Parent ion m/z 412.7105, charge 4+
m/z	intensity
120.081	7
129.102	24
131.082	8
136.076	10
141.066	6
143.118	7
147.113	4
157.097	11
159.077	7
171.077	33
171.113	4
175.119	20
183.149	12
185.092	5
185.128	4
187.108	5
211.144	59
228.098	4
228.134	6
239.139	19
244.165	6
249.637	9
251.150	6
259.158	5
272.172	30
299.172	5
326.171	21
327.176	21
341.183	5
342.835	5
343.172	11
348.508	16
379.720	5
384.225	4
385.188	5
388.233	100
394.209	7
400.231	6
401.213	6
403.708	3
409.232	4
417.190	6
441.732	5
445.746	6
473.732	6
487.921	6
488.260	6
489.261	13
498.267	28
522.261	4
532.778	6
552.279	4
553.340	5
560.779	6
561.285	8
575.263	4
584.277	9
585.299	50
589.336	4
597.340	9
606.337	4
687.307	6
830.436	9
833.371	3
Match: GERPSGSSDPYALRR - confident, 99%
PTMs: none; Molecular formula: C68H110N24O24; Bonds covered: 8 of 14; Neutral mass: 1646.813 Da
Peak annotations: imm. Y 136.08, a2+ 159.08, y1+ 175.12, y6+++ 259.16, b3+ 343.17, y6-NH3++ 379.72, y6++ 388.23, y7++ 445.75, y13+++ 487.92, y13+++ M+1 488.26, y8++ 489.26, y9++ 532.78, y10-H2O++ 552.28, y10++ 561.29, b6+ 584.28

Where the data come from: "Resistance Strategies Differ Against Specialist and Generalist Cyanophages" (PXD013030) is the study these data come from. Sample details: organism: Synechococcus; treatment: cyanophage infection. Proteins were subjected to digestion with trypsin. The fragmentation method was HCD, and the measurements were made on Q Exactive.